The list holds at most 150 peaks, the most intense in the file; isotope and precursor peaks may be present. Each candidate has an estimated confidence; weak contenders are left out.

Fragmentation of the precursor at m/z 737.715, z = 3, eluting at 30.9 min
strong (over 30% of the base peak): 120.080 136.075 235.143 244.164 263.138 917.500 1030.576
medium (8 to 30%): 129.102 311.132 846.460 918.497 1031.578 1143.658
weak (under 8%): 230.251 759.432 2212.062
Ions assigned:
ion	m/z
immonium F	120.080
y1-H2O	129.102
immonium Y	136.075
a2	235.143
y2	244.164
b2	263.138
y7	759.432
y8	846.460
y9	917.500
y9 isotope	918.497
y10	1030.576
y10 isotope	1031.578
y11	1143.658
Sequence: VYFADNEQTLLASGQTTKPK
Probability correct: 90%
Modifications: none | Theoretical neutral mass: 2210.1219 Da | Bond coverage: 7 of 19 | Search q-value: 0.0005 | Protein's organism: Vibrio cholerae | Measured neutral mass: 2210.123 Da | Order taken from the database: V1-Y2, F3-T9, G14-K18, P19-K20

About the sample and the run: organism=Vibrio cholerae O1 biovar El Tor str. N16961. Sample details: material: cell lysate immunoprecipitate; genotype: wild type with SPA-tagged vcdP over-expression plasmid; treatment: anti-FLAG pull-down; medium: LB; time: mid-log phase. Proteins were cut into peptides with trypsin. Instrument: Q Exactive Plus (fragmentation by HCD).